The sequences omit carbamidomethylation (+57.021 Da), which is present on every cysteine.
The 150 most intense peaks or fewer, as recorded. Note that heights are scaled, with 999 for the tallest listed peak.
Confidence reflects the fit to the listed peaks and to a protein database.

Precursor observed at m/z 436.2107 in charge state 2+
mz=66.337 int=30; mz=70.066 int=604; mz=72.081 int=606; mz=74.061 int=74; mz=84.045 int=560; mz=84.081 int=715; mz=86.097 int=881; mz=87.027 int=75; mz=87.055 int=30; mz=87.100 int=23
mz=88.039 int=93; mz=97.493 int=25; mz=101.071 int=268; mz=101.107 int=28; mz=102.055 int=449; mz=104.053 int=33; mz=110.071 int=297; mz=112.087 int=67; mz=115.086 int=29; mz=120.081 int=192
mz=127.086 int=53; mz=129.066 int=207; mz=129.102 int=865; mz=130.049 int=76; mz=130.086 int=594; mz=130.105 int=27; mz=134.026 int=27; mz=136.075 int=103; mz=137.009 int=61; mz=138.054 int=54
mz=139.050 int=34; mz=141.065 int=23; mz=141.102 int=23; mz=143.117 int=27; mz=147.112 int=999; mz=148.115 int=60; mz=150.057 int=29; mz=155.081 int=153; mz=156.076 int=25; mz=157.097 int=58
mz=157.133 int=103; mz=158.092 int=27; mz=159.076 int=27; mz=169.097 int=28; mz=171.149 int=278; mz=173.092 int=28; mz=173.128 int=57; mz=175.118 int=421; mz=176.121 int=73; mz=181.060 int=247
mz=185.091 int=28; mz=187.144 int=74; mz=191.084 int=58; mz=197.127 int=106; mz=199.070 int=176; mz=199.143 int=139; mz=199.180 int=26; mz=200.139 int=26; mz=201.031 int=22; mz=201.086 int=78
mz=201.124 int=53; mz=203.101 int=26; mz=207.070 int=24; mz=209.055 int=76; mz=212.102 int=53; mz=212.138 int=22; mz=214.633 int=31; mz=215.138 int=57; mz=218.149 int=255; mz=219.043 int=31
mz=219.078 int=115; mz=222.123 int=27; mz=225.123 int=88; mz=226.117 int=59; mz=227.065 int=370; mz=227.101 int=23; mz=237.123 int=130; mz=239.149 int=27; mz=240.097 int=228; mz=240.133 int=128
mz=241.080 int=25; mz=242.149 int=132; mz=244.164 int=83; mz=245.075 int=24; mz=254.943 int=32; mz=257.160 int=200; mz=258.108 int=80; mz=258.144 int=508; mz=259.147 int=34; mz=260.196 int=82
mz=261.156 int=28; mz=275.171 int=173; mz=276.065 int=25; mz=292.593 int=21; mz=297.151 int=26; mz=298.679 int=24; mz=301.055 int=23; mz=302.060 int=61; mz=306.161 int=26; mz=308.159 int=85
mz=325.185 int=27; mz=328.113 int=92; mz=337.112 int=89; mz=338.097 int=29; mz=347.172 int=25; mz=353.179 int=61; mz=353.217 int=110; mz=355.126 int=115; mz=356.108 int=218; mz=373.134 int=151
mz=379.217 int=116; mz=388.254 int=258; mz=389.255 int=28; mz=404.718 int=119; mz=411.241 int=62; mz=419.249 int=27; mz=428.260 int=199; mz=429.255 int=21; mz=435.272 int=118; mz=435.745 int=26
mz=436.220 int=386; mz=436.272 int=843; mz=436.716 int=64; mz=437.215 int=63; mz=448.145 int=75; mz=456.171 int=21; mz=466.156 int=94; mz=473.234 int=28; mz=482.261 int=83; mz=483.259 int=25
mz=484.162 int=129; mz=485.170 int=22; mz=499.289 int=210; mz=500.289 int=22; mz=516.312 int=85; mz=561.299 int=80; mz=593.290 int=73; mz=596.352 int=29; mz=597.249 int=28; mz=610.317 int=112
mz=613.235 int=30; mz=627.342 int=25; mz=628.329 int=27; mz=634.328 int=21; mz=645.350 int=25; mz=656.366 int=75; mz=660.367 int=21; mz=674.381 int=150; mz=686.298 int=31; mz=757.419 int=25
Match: [Gln->pyro-Glu]-QDEQLQK 99%
Elemental formula: C36H58N10O15
Calculated monoisotopic mass: 870.4083 Da
Precursor error: -1.7 ppm
Matched intensity: 46%
Bonds covered: 5 of 6
Residues the ladder does not order: Q1-D2
Peak labels:
  84.045 a1
  84.081 K-NH3 immonium
  86.097 L/I immonium
  87.100 L/I immonium 13C
  88.039 D immonium
  101.071 Q immonium
  101.107 K immonium
  102.055 E immonium
  129.102 y1-H2O
  130.086 y1-NH3
  130.105 y1-H2O 13C
  147.112 y1
  148.115 y1 13C
  199.070 a2
  209.055 b2-H2O
  227.065 b2
  257.160 y2-H2O
  258.144 y2-NH3
  259.147 y2-NH3 13C
  275.171 y2
  328.113 a3
  338.097 b3-H2O
  355.126 internal-DEQ-H2O
  356.108 b3
  373.134 internal-DEQ
  388.254 y3
  389.255 y3 13C
  456.171 a4
  466.156 b4-H2O
  484.162 b4
  485.170 b4 13C
  499.289 y4-NH3
  500.289 y4-NH3 13C
  516.312 y4
  597.249 b5
  627.342 y5-H2O
  628.329 y5-NH3
  645.350 y5

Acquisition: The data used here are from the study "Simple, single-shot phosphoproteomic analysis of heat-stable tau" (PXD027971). The study covers Macaca mulatta and Rattus norvegicus. Conditions of this sample: material: dorsolateral prefrontal cortex; time: 15.5 years of age; age group: young; extract: heat-stable fraction, total lysate (unenriched). Proteolysis: trypsin. Data acquired on Q Exactive.